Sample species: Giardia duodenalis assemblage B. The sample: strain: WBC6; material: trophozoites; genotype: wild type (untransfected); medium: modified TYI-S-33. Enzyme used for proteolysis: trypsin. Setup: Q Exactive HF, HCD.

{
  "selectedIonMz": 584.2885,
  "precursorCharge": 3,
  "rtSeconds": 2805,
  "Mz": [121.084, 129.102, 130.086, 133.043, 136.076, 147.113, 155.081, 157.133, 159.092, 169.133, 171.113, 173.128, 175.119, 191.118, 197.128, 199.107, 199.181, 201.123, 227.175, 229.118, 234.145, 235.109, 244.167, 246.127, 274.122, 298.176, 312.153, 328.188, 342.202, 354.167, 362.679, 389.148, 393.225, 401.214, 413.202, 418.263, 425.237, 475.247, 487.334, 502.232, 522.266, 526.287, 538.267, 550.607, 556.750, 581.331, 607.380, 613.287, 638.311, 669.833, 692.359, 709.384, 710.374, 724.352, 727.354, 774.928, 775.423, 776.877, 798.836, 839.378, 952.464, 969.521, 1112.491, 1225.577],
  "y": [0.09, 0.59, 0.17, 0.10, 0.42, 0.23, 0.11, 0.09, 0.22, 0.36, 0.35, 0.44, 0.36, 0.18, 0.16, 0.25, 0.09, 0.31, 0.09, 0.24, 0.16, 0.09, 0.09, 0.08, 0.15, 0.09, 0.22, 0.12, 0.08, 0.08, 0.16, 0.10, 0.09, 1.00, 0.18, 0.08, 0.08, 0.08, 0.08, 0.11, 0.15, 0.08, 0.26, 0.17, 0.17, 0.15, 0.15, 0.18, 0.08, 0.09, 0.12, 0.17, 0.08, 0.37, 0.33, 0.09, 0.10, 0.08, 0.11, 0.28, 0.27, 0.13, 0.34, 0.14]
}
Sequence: TPVDILC(+57.02)LDWHPER
Certainty: 0.99
Mods: carbamidomethylation on C7
Formula: C78H119N21O23S
Calculated mass: 1749.8508 Da
Explained intensity: 64%
Bond coverage: 12 of 13
Neutral mass: 1749.844 Da
Assigned peaks: y3 at 401.214 | y5 at 724.352 | y1 at 175.119 | internal-PV-28 at 169.133 | a2 at 171.113 | y8 at 1112.491 | y11^2 at 727.354 | internal-DI-28 at 201.123 | y6 at 839.378 | y7 at 952.464 | y4 at 538.267 | b2 at 199.107 | internal-DI at 229.118 | imm. W at 159.092 | internal-PVD at 312.153 | b4 at 413.202 | y9^2 at 613.287 | y8^2 at 556.750 | y13^3 at 550.607 | internal-PV at 197.128 | y5^2 at 362.679 | internal-LC(+57.02) at 274.122 | y9 at 1225.577 | internal-VDI at 328.188 | internal-DILC(+57.02) at 502.232 | imm. C(cam) at 133.043 | internal-C(+57.02)LD at 389.148 | internal-IL-28 at 199.181 | internal-IL at 227.175 | b3 at 298.176 | y10^2 at 669.833 | y5-17^2 at 354.167 | internal-DIL at 342.202 | y12^2 at 776.877 | internal-PVDI at 425.237 | internal-LC(+57.02)-28 at 246.127 | b5 at 526.287